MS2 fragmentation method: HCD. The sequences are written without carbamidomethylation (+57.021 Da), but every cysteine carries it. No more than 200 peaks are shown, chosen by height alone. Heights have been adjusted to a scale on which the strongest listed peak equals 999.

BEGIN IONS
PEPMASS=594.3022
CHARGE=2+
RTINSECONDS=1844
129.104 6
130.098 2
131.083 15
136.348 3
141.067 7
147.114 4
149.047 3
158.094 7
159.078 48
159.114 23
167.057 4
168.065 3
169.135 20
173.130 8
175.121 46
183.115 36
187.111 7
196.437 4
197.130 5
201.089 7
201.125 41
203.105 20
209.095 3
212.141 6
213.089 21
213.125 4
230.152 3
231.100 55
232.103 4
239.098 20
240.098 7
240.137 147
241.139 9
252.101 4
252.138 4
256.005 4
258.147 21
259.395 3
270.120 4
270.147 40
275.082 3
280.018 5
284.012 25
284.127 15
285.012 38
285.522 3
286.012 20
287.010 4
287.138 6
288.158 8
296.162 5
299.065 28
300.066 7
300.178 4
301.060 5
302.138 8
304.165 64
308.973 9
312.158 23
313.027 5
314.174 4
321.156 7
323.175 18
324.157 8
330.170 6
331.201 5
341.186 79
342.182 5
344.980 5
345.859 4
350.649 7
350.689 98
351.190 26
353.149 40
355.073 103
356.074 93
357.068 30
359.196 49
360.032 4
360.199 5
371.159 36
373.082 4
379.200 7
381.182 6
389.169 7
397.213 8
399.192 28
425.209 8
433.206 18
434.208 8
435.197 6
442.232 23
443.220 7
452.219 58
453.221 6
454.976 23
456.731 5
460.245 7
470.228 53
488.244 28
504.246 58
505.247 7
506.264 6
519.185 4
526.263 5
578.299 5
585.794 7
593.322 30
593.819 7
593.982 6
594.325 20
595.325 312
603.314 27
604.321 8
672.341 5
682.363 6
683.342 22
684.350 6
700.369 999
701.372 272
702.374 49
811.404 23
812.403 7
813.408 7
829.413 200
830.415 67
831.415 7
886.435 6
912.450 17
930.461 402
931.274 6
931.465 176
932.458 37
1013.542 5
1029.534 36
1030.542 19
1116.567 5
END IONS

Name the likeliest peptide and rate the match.
1) ASVTEPVAEER - firm

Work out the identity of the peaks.
131.083 -> a2 | 141.067 -> b2-H2O | 158.094 -> y1-NH3 | 159.078 -> b2 | 159.114 -> internal-SV-CO | 169.135 -> internal-PV-CO | 173.130 -> internal-VT-CO | 175.121 -> y1 | 183.115 -> internal-VT-H2O | 187.111 -> internal-SV | 197.130 -> internal-PV | 201.089 -> internal-AE | 201.125 -> internal-VT | 203.105 -> internal-TE-CO | 213.089 -> internal-TE-H2O | 230.152 -> a3 | 231.100 -> internal-TE | 232.103 -> internal-TE 13C | 240.137 -> b3-H2O | 241.139 -> b3-H2O 13C | 258.147 -> b3 | 270.147 -> internal-SVT-H2O | 287.138 -> y2-NH3 | 288.158 -> internal-SVT | 304.165 -> y2 | 312.158 -> internal-VTE-H2O | 330.170 -> internal-VTE | 331.201 -> a4 | 341.186 -> b4-H2O | 350.689 -> y6++ | 351.190 -> y6++ 13C | 359.196 -> b4 | 360.199 -> b4 13C | 397.213 -> internal-EPVA | 433.206 -> y3 | 434.208 -> y3 13C | 456.731 -> y8-H2O++ | 460.245 -> a5 | 470.228 -> b5-H2O | 488.244 -> b5 | 504.246 -> y4 | 505.247 -> y4 13C | 506.264 -> y9-H2O++ | 585.794 -> parent-NH3++ | 603.314 -> y5 | 604.321 -> y5 13C | 682.363 -> y6-H2O | 683.342 -> y6-NH3 | 684.350 -> y6-NH3 13C | 700.369 -> y6 | 701.372 -> y6 13C | 702.374 -> y6 13C2 | 811.404 -> y7-H2O | 812.403 -> y7-H2O 13C | 813.408 -> y7-H2O 13C2 | 829.413 -> y7 | 830.415 -> y7 13C | 831.415 -> y7 13C2 | 912.450 -> y8-H2O | 930.461 -> y8 | 931.465 -> y8 13C | 1029.534 -> y9 | 1030.542 -> y9 13C | 1116.567 -> y10

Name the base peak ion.
It is y6 at m/z 700.369: the last 6 residues (PVAEER), charge 1+.

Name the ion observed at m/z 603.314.
Ion: y5. m/z: 603.314. Corresponds to the last 5 residues (VAEER), charge 1+.